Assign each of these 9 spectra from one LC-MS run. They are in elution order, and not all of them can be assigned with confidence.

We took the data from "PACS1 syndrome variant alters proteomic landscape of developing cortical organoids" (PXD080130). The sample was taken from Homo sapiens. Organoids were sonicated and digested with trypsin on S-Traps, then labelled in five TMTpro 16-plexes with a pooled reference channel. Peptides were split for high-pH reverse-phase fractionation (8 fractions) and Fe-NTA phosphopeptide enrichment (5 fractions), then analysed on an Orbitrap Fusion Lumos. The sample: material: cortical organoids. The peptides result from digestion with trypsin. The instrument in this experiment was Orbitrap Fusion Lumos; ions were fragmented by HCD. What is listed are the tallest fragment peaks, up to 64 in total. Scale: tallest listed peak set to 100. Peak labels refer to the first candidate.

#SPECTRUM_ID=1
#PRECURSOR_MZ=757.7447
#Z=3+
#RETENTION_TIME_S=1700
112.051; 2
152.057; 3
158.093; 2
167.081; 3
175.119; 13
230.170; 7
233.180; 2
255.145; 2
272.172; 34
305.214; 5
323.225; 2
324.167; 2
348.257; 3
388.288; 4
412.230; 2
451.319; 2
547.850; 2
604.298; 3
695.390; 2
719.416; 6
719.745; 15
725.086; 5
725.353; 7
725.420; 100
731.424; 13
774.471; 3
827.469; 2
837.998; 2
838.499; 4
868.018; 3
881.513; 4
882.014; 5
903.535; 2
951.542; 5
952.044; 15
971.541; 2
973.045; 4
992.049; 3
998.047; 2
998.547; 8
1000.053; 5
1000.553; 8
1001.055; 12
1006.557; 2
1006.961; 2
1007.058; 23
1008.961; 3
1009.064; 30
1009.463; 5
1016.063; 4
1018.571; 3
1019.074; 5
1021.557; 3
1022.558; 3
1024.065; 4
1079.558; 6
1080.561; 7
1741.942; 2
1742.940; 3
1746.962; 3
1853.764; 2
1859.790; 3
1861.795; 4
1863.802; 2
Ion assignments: y1 (175.12), y2 (272.17), b5(2+) (547.85), b13(2+) (838.00), b14(2+) (881.51), y1-NH3 (158.09), y2-NH3 (255.15), y4-H3PO4 (412.23), y13-H3PO4 (1079.56), b16-H3PO4(2+) (951.54), p-H3PO4(3+) (725.09), tag ion (305.21), b14(2+) M+1 (882.01), y13-H3PO4 M+1 (1080.56)
Top candidate: [TMTpro]-GSGK[TMTpro]RPAAAAAAGSAS[Phospho]PR
Posterior probability: 0.90

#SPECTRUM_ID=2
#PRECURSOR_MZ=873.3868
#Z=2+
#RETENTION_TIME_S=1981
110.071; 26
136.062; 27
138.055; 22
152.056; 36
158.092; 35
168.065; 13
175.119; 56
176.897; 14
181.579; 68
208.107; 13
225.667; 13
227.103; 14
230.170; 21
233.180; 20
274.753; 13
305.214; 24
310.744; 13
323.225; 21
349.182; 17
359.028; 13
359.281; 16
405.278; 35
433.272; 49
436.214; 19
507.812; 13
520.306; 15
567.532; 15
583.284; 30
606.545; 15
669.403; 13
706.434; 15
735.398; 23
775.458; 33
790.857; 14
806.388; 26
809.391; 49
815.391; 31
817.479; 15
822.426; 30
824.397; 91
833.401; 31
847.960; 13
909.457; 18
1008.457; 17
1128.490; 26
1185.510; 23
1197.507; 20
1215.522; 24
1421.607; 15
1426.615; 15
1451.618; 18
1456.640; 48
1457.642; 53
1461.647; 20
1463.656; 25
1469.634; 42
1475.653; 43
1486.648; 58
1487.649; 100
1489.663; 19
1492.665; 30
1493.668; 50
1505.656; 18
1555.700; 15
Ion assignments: y1 (175.12), y3 (349.18), y4 (436.21), y5 (583.28), b1 (433.27), b2 (520.31), b5 (735.40), b6 (822.43), b7 (909.46), y1-NH3 (158.09), y12-H3PO4 (1128.49), y13-H3PO4 (1215.52), a1 (405.28), p-H3PO4(2+) (824.40), tag ion (305.21)
Top candidate: [TMTpro]-QSSGASSSS[Phospho]FSSSR
Posterior probability: 0.65
Competing matches: [TMTpro]-QSSGASSS[Phospho]SFSSSR [0.30]

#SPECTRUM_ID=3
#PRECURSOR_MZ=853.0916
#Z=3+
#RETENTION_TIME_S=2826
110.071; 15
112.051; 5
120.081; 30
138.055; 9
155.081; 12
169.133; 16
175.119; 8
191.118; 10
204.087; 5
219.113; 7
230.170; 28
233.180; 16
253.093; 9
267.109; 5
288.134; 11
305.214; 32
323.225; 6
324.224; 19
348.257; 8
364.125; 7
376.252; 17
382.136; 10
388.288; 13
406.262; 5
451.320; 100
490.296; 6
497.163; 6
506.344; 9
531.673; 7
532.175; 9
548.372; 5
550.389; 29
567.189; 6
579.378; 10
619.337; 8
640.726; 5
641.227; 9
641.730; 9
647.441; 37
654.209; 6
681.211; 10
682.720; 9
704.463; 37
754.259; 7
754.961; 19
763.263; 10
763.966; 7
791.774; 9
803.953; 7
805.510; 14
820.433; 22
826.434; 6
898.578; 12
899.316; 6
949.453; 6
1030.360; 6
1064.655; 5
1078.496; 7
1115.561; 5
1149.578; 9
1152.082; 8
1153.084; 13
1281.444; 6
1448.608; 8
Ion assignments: y1 (451.32), y3 (579.38), y4(2+) (506.34), b1 (376.25), b3 (490.30), b4 (619.34), b8 (949.45), b9 (1078.50), b13-H3PO4 (1448.61), a1 (348.26), p-H3PO4(3+) (820.43), tag ion (305.21)
Top candidate: [TMTpro]-AGGEGGSEEEGS[Phospho]DK[TMTpro]GAK[TMTpro]
Posterior probability: 0.98

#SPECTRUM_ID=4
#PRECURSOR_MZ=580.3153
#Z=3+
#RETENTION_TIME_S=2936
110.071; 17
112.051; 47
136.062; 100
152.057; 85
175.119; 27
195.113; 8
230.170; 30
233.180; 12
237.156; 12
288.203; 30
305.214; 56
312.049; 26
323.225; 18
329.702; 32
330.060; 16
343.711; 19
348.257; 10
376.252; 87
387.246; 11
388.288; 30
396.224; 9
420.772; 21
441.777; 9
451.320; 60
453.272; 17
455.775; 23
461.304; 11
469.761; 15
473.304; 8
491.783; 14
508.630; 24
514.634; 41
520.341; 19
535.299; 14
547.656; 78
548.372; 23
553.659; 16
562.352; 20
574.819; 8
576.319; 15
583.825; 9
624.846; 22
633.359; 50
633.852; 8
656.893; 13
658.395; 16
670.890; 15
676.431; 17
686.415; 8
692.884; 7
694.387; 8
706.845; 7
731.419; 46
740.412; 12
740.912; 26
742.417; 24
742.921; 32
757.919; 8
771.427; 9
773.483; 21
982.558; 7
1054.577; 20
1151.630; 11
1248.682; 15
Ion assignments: b1 (376.25), b2 (473.30), b6(2+) (455.78), y7-H3PO4 (731.42), y12-H3PO4(2+) (633.36), b10-NH3(2+) (670.89), a1 (348.26), p-H3PO4(3+) (547.66), internal PPPSR (535.30), tag ion (305.21)
Top candidate: [TMTpro]-APPPSRPPPRPS[Phospho]V
Posterior probability: 0.90

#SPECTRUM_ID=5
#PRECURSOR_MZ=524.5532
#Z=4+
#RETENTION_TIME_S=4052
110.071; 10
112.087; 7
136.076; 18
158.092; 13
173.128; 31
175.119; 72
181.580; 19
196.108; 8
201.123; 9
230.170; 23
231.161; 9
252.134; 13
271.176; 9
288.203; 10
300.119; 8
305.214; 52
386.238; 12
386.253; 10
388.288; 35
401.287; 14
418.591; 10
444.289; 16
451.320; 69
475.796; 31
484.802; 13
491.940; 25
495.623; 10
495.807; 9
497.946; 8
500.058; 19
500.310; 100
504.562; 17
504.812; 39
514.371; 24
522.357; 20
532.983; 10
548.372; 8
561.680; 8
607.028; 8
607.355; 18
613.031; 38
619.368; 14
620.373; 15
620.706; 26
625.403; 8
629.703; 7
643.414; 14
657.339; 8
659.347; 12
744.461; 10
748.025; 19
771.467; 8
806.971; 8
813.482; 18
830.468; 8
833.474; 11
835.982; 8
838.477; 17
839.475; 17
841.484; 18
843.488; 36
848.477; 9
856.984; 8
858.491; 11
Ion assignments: y1 (175.12), y2 (288.20), y3 (401.29), y4 (514.37), y5 (643.41), y6 (744.46), b1(2+) (231.16), y1-NH3 (158.09), y2-NH3 (271.18), y5-H2O (625.40), y7-H3PO4 (813.48), b2-NH3 (607.36), p-H3PO4(4+) (500.06), R-NH3 immonium (112.09), Y immonium (136.08), tag ion (305.21)
Top candidate: [TMTpro]-RYQK[TMTpro]S[Phospho]TELLIR
Posterior probability: 0.90

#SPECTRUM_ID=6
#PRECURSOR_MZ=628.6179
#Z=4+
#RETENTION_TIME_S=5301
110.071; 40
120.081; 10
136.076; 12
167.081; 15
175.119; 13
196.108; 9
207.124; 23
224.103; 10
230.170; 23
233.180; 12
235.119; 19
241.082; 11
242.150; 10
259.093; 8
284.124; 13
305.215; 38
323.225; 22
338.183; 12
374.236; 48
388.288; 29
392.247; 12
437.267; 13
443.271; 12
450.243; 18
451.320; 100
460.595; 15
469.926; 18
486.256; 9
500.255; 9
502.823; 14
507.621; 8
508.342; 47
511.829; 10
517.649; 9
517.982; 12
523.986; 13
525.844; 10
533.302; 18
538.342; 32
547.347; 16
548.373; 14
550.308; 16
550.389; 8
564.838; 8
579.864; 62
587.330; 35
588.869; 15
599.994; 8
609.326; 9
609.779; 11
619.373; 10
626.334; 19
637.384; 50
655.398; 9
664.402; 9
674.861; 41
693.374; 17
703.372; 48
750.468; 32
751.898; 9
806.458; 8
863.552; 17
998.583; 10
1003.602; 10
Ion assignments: y1 (451.32), y2 (508.34), y3 (637.38), y4 (750.47), y5 (863.55), b5(2+) (587.33), b7(3+) (469.93), b8(3+) (507.62), b9(3+) (550.31), y3-H2O (619.37), b4-H3PO4(2+) (502.82), b5-H3PO4(2+) (538.34), b7-H3PO4(2+) (655.40), H immonium (110.07), tag ion (305.22)
Top candidate: [TMTpro]-S[Phospho]PTK[TMTpro]APHLQLIEGK[TMTpro]
Posterior probability: 0.75
Competing matches: [TMTpro]-SPT[Phospho]K[TMTpro]APHLQLIEGK[TMTpro] [0.20]

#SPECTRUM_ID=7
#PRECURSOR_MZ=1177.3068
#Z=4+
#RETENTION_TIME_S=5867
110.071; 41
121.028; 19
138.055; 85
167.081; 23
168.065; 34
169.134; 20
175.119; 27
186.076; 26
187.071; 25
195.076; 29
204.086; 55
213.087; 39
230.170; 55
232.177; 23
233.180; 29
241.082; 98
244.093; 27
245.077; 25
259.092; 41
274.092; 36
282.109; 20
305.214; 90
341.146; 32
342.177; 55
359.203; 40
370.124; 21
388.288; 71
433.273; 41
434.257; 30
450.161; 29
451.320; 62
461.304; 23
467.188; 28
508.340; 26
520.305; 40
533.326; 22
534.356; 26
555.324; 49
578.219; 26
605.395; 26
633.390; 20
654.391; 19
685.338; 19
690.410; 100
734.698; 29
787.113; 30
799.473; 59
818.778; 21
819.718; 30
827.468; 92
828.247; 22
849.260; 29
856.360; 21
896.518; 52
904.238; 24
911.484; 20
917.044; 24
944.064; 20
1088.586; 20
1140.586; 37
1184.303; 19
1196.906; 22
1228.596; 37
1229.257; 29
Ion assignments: y1 (175.12), y3 (359.20), y5 (555.32), y6 (654.39), y8 (896.52), y10 (1140.59), b1 (433.27), b2 (520.31), b3 (633.39), b4 (690.41), b5 (827.47), y3-NH3 (342.18), a3 (605.40), a5 (799.47), H immonium (110.07), tag ion (305.21)
Top candidate: [TMTpro]-QSLGHPPPEPGPDRVADAK[TMTpro]GDS[Phospho]ES[Phospho]EEDEDLEVPVPSR
Posterior probability: 0.90

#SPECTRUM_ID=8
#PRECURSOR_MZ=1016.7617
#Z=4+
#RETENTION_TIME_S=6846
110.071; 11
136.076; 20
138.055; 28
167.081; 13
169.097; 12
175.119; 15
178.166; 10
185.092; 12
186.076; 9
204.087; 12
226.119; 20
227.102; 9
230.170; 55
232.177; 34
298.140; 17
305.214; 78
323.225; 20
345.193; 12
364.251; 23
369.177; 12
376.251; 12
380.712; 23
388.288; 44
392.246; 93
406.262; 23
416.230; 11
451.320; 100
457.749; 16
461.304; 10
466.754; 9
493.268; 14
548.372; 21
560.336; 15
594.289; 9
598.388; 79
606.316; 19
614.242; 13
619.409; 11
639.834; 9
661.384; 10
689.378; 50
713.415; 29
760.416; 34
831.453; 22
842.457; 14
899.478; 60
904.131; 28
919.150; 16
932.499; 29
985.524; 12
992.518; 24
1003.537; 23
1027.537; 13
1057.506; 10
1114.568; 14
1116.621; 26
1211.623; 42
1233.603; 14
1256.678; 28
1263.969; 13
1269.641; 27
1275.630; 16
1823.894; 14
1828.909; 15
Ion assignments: y1 (451.32), y2 (598.39), y3 (713.42), y4 (842.46), y5 (899.48), y7 (1027.54), b1 (392.25), a1 (364.25), internal EAP (298.14), internal EAPA (369.18), H immonium (110.07), tag ion (305.21)
Top candidate: [TMTpro]-SFEAPAT[Phospho]INS[Phospho]ASLHPEK[TMTpro]EFLVAGGEDFK[TMTpro]
Posterior probability: 0.45
Competing matches: [TMTpro]-SFEAPAT[Phospho]INSAS[Phospho]LHPEK[TMTpro]EFLVAGGEDFK[TMTpro] [0.40]; [TMTpro]-SFEAPATINS[Phospho]AS[Phospho]LHPEK[TMTpro]EFLVAGGEDFK[TMTpro] [0.05]

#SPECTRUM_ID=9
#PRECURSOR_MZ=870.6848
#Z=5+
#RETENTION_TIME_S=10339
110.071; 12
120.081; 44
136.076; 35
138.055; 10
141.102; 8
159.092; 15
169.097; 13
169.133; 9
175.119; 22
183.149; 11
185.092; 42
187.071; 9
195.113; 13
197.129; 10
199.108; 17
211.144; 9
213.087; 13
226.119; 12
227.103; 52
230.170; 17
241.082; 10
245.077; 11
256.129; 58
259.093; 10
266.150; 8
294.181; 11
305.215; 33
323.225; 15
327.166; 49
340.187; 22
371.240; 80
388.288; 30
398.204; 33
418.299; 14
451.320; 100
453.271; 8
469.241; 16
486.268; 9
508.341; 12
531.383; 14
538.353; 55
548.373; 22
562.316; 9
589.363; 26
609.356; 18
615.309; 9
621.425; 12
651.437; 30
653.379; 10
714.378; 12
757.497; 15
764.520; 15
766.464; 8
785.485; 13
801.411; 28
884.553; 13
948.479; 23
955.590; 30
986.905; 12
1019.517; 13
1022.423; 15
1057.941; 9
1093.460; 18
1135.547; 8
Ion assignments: y1 (451.32), y3 (653.38), y4 (766.46), y9(2+) (609.36), b3 (589.36), b5 (785.49), b6 (884.55), b7 (955.59), tag ion (305.22)
Top candidate: [TMTpro]-GNLPVVAPPVPC[Carbamidomethyl]APPPPPPPPPPT[Phospho]PPPLPPASVLSDK[TMTpro]
Posterior probability: 0.55
Competing matches: [TMTpro]-GNLPVVAPPVPC[Carbamidomethyl]APPPPPPPPPPTPPPLPPAS[Phospho]VLSDK[TMTpro] [0.05]